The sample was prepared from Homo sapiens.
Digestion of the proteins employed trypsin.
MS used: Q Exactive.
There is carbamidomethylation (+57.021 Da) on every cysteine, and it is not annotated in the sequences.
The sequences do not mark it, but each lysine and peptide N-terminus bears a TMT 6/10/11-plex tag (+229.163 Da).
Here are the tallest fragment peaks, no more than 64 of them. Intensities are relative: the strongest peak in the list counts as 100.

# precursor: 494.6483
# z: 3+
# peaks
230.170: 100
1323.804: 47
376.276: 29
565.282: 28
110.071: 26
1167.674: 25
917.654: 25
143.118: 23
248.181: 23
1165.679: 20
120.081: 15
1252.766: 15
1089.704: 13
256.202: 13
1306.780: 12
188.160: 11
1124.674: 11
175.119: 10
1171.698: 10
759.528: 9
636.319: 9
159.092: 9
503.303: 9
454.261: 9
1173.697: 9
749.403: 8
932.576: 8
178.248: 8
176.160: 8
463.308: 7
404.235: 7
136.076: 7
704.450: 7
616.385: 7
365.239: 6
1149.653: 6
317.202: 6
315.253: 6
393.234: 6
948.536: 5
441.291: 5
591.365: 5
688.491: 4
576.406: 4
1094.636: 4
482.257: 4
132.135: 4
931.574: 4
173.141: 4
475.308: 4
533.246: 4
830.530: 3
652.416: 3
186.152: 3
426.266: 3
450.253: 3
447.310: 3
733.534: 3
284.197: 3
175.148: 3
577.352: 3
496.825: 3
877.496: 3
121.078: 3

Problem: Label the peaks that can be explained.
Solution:
136.076	imm Y
230.170	intact tag
365.239	a1
376.276	y1
393.234	b1
450.253	b2
565.282	b3
636.319	b4
733.534	y2
749.403	b5
917.654	y4
1089.704	y6

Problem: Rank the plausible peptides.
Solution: YGDALKK, confident, 99%

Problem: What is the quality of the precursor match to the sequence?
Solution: Theoretical m/z = 494.6480, thus error = +0.6 ppm.